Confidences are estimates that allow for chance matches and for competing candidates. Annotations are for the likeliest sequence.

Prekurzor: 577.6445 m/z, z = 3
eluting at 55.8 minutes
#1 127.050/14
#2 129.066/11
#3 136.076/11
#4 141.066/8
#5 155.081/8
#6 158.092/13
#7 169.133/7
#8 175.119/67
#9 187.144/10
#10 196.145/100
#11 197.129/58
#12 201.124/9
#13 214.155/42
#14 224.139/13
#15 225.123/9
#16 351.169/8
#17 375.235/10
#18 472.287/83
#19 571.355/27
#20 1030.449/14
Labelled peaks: 175.119 (y1 +R); 375.235 (y3 +TV); 472.287 (y4 +P); 571.355 (y5 +V); 158.092 (y1-NH3); 224.139 (b2-H2O); 225.123 (b2-NH3); 1030.449 (b9-NH3); 214.155 (a2); 169.133 (internal VP-CO); 197.129 (internal VP); 201.124 (internal TV); 136.076 (imm(Y))
Best match: QLGNYGREEIVPTVR (0.90)
Modifications: none | Molecular formula: C75H123N23O24 | Precursor error: +0.3 ppm | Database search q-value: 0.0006 | Stretches of unproven order: Q1-I10, T13-V14

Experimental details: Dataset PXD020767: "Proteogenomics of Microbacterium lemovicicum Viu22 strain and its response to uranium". Sampled organism(s): Microbacterium sp. LEw-1055. Sample details: strain: Viu22. Proteins were digested with trypsin. Analysis was carried out on Q Exactive HF.